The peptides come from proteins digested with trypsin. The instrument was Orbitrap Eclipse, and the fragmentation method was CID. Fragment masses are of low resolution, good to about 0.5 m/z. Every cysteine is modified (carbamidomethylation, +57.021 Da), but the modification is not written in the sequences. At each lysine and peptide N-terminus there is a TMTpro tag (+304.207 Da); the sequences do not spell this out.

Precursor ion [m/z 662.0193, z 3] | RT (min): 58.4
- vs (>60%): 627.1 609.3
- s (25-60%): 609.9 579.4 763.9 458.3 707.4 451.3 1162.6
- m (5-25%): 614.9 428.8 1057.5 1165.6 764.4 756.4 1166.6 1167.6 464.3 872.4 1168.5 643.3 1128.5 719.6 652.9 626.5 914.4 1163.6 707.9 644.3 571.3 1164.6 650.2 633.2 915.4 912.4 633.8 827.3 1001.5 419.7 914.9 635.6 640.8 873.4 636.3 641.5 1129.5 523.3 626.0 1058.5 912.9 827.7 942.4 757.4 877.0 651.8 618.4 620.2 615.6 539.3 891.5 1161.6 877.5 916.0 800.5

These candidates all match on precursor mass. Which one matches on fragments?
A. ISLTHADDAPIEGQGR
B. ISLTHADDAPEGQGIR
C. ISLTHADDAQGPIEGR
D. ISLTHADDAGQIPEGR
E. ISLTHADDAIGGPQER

Answer: D
Matched b and y ions per candidate: 13 for A, 12 for B, 15 for C, 18 for D and 13 for E.

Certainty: 0.99
Assigned peaks: 428.8: b5++, 458.3: y4, 464.3: b6++, 571.3: y5, 579.4: b8++, 614.9: b9++, 618.4: b3, 633.2: y12++, 643.3: b10++, 707.4: b11++, 719.6: b4, 756.4: y7, 757.4: y7 isotope, 763.9: b12++, 827.3: y8, 877.0: b14++, 942.4: y9, 1057.5: y10, 1058.5: y10 isotope, 1128.5: y11, 1129.5: y11 isotope